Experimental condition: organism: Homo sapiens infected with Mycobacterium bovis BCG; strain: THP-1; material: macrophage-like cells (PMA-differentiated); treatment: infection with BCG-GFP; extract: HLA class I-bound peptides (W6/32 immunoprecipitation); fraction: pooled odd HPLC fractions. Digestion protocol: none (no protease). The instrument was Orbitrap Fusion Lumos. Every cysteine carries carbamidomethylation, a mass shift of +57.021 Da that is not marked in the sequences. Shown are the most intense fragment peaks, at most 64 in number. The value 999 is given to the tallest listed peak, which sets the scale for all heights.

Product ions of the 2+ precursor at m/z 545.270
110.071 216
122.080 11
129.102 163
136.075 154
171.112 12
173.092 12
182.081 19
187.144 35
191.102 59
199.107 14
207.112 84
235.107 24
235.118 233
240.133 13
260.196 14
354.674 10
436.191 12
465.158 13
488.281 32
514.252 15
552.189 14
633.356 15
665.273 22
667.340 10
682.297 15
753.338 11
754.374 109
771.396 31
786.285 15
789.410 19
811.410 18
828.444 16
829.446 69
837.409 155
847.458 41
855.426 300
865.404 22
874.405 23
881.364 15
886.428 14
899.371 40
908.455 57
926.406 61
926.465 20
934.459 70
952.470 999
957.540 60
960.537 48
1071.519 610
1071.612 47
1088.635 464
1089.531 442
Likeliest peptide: HPTSERVTY (prob. 99%)
Molecular formula: C47H72N14O16 | Calculated monoisotopic mass: 1088.5251 Da | Intensity explained: 56% | Protein: Serine/threonine-protein kinase WNK2 (WNK2, Q9Y3S1) | Location: 2081-2089 | Measured neutral mass: 1088.525 Da
Peak assignments: 182.081 [y1], 667.340 [y5], 754.374 [y6], 855.426 [y7], 952.470 [y8], 235.118 [b2], 354.674 [b6^2], 908.455 [b8], 837.409 [y7-H2O], 934.459 [y8-H2O], 1089.531 [precursor], 171.112 [internal-PT-CO], 199.107 [internal-PT], 110.071 [Imm-H], 136.075 [Imm-Y]